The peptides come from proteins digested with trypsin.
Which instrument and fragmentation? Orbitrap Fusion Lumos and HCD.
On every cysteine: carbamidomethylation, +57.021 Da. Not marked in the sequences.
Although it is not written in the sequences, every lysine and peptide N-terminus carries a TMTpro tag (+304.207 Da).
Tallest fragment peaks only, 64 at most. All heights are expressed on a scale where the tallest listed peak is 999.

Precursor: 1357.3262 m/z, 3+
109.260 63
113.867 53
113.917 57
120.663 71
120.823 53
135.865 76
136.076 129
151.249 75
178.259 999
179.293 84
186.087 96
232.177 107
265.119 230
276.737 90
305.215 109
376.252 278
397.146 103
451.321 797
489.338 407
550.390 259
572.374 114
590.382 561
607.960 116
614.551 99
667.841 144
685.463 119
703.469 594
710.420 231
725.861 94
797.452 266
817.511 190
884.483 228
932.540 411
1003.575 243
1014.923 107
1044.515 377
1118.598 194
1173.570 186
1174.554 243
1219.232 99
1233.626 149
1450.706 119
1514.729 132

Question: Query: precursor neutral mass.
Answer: 4068.957 Da, from (m/z − 1.00728) × 3.

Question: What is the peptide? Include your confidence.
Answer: ALTINDADDTDAGTYTVTVENANNLECSSCVK
Chance of being right: 0.99

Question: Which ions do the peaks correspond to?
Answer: 451.321 (y1 +K) | 550.390 (y2 +V) | 710.420 (y3 +C) | 797.452 (y4 +S) | 884.483 (y5 +S) | 1044.515 (y6 +C) | 1514.729 (y10) | 376.252 (b1 +A) | 489.338 (b2 +L) | 590.382 (b3 +T) | 703.469 (b4 +I) | 817.511 (b5 +N) | 932.540 (b6 +D) | 1003.575 (b7 +A) | 1118.598 (b8 +D) | 1233.626 (b9 +D) | 572.374 (b3-H2O) | 685.463 (b4-H2O) | 186.087 (int(NA)) | 265.119 (int(TY)) | 136.076 (imm. Y) | 305.215 (cleaved tag)

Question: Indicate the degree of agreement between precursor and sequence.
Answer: The error is +4.4 ppm relative to the theoretical m/z of 1357.3202.

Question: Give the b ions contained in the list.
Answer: b1, b2, b3, b4, b5, b6, b7, b8 and b9.